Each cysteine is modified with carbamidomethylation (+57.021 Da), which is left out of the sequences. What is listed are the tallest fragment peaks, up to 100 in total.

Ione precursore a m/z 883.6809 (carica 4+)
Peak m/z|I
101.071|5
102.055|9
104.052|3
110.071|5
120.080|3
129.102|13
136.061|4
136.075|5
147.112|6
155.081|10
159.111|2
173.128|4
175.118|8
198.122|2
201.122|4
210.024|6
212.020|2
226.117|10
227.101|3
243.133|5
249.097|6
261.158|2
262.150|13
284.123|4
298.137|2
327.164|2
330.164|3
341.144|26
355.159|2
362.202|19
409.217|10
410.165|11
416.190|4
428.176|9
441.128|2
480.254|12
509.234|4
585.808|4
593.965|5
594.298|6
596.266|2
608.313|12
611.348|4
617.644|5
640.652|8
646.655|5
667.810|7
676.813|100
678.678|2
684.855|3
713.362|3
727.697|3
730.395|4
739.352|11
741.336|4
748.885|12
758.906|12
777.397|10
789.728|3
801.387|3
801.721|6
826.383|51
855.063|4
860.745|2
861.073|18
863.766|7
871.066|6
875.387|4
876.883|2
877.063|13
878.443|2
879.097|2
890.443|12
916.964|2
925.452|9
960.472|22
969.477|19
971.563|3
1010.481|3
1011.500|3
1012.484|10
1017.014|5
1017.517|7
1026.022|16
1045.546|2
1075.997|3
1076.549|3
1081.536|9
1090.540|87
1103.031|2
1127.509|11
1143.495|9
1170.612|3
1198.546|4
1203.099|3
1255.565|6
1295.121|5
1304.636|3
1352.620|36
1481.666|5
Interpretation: GTKGPGITGTKGDPTGAGPEASLEPGADSVSMQAFSR, probability 99%
PTMs: none
Precursor mass error: -0.1 ppm
Protein's organism: Homo sapiens
Residues whose order the peaks leave open: G1-I7, T8-D13, P14-T15, P19-E20
Explained peaks:
175.118  y1
262.150  y2
409.217  y3
480.254  y4
608.313  y5
739.352  y6
826.383  y7
925.452  y8
1012.484  y9
1127.509  y10
1198.546  y11
1255.565  y12
1352.620  y13
676.813  y13^2+
1481.666  y14
741.336  y14^2+
611.348  b7
1170.612  b13
585.808  b13^2+
684.855  b15^2+
713.362  b16^2+
748.885  b17^2+
777.397  b18^2+
890.443  b20^2+
593.965  b20^3+
617.644  b21^3+
969.477  b22^2+
646.655  b22^3+
1026.022  b23^2+
1090.540  b24^2+
1203.099  b27^2+
667.810  y13-18^2+
327.164  b4-17
916.964  b21-18^2+
960.472  b22-18^2+
1017.014  b23-18^2+
1081.536  b24-18^2+
1295.121  b29-18^2+
155.081  int GP
173.128  int SL-28
201.122  int SL
226.117  int AGP
227.101  int PE
243.133  int LE
284.123  int GPE
298.137  int PEA
330.164  int SLE
341.144  int PGAD
355.159  int AGPE
428.176  int PGADS
101.071  imm(Q)
102.055  imm(E)
104.052  imm(M)
120.080  imm(F)
594.298  b20^3+ isotope
1017.517  b23-18^2+ isotope

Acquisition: The sample was taken from Homo sapiens. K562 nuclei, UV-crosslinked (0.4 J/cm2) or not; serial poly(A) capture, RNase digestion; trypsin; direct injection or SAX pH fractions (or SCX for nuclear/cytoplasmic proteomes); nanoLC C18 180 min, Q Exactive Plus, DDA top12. Recorded for this sample: strain: K562; material: nuclei; treatment: UV crosslinking; dose: 0.4 J/cm2 UVC; extract: serial poly(A) RNA interactome capture; method: nanoLC-MS/MS Q Exactive Plus, data-dependent; fraction: strong anion exchange pH 11. Peptides were generated by digestion with trypsin. Fragmentation technique: HCD.